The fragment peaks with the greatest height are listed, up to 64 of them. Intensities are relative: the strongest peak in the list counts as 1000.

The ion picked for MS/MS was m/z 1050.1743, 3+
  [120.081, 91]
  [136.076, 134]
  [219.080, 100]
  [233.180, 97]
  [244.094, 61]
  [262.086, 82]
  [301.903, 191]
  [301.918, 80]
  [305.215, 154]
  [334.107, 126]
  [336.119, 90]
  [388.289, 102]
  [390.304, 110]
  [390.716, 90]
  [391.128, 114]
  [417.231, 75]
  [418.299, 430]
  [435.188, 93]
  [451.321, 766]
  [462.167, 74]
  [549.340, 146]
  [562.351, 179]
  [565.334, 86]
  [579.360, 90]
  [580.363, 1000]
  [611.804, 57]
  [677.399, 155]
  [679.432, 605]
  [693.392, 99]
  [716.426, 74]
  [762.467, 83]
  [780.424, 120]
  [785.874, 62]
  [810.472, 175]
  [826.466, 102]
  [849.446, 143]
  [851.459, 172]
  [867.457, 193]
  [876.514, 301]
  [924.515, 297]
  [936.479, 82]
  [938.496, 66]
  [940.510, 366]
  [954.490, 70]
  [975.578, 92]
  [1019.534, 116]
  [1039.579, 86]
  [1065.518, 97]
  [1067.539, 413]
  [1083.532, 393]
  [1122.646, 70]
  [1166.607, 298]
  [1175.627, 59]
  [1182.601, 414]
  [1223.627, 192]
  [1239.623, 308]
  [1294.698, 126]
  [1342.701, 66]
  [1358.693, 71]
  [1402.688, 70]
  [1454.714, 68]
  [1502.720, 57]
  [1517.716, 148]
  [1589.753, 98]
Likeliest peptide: (+304.21)-IM(+15.99)QSSSEVGYDAMAGDFVNM(+15.99)VEK(+304.21)
Certainty: medium, 80%
Alternative assignments: (+304.21)-IM(+15.99)QSSSEVGYDAM(+15.99)AGDFVNMVEK(+304.21), very low, 20%
Fragment assignments, assuming the first: 580.363 is y2; 451.321 is y1; 679.432 is y3; 418.299 is b1; 1182.601 is b8; 1083.532 is b7; 940.510 is y5; 1239.623 is b9; 876.514 is y5-CH4SO; 867.457 is b5; 562.351 is y2-H2O; 305.215 is whole tag; 1517.716 is b11; 849.446 is b5-H2O; 136.076 is imm. Y; 1294.698 is y9-CH4SO; 780.424 is b4; 1019.534 is b7-CH4SO; 390.304 is a1; 826.466 is y4; 693.392 is b3; 1065.518 is b7-H2O; 435.188 is internal VGYD; 975.578 is y6-CH4SO; 120.081 is imm. F; 336.119 is internal GYD; 565.334 is b2; 1039.579 is y6; 762.467 is y4-CH4SO; 262.086 is internal NM(+15.99); 936.479 is b6-H2O; 716.426 is b4-CH4SO; 1358.693 is y9; 954.490 is b6; 1122.646 is y7-CH4SO; 1402.688 is b10; 244.094 is internal AGD; 1175.627 is b9-CH4SO

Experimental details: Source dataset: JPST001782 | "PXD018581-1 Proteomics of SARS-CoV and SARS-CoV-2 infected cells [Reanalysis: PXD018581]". Sample conditions: organism: Homo sapiens; strain: H1299; material: cells. Peptides were produced with trypsin as the protease. Mass spectrometer used: Q Exactive HF-X.